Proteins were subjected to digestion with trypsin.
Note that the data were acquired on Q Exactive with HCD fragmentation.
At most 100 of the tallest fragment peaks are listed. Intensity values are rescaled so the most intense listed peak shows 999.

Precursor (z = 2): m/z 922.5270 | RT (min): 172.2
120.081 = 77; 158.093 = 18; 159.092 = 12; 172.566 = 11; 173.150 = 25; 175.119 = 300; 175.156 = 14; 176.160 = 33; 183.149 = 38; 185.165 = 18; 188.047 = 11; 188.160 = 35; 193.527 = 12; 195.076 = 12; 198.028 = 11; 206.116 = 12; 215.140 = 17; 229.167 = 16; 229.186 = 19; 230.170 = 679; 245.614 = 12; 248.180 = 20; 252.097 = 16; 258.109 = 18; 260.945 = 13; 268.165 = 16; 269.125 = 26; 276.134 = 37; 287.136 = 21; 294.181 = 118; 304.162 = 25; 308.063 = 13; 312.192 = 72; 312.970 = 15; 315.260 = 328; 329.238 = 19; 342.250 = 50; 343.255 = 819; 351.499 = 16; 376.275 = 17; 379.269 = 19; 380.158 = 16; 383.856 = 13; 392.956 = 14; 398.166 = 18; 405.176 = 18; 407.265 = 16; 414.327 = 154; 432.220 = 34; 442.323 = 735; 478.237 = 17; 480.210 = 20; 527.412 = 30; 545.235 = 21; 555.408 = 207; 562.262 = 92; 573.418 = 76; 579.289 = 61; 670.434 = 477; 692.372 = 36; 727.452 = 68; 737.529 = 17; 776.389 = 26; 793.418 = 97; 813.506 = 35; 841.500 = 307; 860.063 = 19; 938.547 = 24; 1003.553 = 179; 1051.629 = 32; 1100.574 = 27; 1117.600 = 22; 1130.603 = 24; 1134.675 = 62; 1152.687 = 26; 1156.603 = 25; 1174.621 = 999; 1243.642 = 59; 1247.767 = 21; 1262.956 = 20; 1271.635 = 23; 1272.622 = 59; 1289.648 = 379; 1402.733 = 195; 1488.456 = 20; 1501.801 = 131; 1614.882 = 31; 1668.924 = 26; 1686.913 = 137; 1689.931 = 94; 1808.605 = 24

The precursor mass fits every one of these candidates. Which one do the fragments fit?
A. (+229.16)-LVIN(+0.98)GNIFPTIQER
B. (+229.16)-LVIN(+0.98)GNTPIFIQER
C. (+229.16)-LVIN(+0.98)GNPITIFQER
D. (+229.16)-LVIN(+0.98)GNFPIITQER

C - (+229.16)-LVIN(+0.98)GNPITIFQER. Series b and y, matched ions: 15 for A, 17 for B, 21 for C and 15 for D.

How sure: 99%
Explained peaks:
imm F 120.081
y1-NH3 158.093
y1 175.119
internal-IT 215.140
intact tag 230.170
internal-QE 258.109
internal-GNP 269.125
internal-FQ 276.134
y2-NH3 287.136
internal-PIT-H2O 294.181
y2 304.162
internal-PIT 312.192
a1 315.260
b1 343.255
internal-FQE 405.176
a2 414.327
y3 432.220
b2 442.323
a3 527.412
b3 555.408
y4-NH3 562.262
y4 579.289
b4 670.434
y5 692.372
b5 727.452
y6-NH3 776.389
y6 793.418
a6 813.506
b6 841.500
b7 938.547
y8 1003.553
b8 1051.629
y9-NH3 1100.574
y9 1117.600
b9-H2O 1134.675
b9 1152.687
y10-H2O 1156.603
y10 1174.621
b10-H2O 1247.767
y11-H2O 1271.635
y11-NH3 1272.622
y11 1289.648
y12 1402.733
y13 1501.801